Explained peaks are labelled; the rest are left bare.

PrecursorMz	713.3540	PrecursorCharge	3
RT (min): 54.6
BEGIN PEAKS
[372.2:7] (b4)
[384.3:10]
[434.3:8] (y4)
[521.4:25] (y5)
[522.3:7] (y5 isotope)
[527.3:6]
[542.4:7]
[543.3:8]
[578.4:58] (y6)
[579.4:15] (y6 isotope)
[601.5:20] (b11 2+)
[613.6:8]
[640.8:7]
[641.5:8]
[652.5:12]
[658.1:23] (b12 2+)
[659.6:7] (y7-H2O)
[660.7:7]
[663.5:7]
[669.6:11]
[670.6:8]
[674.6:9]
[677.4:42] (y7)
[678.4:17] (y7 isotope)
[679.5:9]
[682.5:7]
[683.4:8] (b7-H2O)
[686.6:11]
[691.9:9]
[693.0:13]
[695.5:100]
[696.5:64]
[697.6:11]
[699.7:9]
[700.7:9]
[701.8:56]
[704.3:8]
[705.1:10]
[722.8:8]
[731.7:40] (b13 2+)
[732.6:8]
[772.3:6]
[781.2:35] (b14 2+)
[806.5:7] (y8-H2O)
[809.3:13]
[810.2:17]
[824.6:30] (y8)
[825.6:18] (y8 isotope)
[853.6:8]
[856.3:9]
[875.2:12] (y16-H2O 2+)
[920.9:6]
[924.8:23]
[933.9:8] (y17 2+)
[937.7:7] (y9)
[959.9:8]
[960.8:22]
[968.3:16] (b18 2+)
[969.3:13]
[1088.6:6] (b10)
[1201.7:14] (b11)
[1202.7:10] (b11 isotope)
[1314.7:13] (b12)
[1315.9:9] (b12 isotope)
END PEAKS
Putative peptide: NSAVETVEQ(+0.98)ELLFVGSETGK
Chance of being right: 95%
PTMs: deamidation on Q9 | Calculated monoisotopic mass: 2137.0427 Da | Explained intensity: 45% | Bonds covered: 10 of 19 | Precursor neutral mass: 2137.040 Da | Stretches of unproven order: N1-A3, E5-E10, E17-T18, G19-K20

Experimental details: The specimen is from Homo sapiens. The sample: strain: HEK293T; material: cells; treatment: bait: MALAT1-targeting guide RNA; method: CARPID proximity labelling, LC-MS/MS. Protein cleavage by trypsin. The fragment scans are low resolution (about ±0.5 m/z).